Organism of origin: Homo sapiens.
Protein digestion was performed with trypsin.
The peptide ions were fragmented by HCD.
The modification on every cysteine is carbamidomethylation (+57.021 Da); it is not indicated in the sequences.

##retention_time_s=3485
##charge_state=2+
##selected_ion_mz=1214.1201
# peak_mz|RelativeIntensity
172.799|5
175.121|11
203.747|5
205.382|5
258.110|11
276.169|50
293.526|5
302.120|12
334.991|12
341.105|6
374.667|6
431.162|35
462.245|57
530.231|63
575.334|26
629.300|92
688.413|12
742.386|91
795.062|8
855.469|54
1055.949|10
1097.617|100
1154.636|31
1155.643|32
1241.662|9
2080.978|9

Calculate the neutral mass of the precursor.
2426.226 Da [(m/z − 1.00728) × 2].

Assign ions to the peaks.
175.121: y1+
276.169: y2+
462.245: y3+
575.334: y4+
688.413: y5+
1097.617: y9+
1154.636: y10+
1241.662: y11+
302.120: b2+
431.162: b3+
530.231: b4+
629.300: b5+
742.386: b6+
855.469: b7+
258.110: int. QE
1155.643: y10+ M+1

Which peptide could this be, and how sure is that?
(ac)-MQEVVLLDESSGPPSQLLWTR - firm

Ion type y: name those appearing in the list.
y1, y2, y3, y4, y5, y9, y10 and y11.

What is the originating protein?
Zinc finger protein 311 (ZNF311, Q5JNZ3), residues 1 to 21.

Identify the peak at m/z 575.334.
m/z: 575.334 | Ion: y4+ | Description: the last 4 residues (LWTR), charge 1+

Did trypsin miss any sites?
Count: 0.